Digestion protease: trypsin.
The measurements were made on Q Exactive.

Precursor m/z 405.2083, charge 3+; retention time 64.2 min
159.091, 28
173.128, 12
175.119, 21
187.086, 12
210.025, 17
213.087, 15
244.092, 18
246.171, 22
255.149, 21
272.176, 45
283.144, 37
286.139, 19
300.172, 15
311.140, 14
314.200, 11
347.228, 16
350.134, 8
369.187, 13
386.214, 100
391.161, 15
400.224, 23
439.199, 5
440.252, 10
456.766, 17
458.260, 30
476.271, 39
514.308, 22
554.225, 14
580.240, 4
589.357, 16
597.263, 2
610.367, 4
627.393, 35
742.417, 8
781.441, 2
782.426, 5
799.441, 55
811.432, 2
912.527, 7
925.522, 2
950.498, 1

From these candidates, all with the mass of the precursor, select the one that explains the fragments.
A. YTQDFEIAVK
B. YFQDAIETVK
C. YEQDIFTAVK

It's B: YFQDAIETVK. The b and y ions that match come to 0 for A, 6 for B and 0 for C.

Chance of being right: 0.99
Fragment annotation: a2 = 283.144, b2 = 311.140, y3 = 347.228, FQD internal = 391.161, b3 = 439.199, y4-H2O = 458.260, y4 = 476.271, b4 = 554.225, y5 = 589.357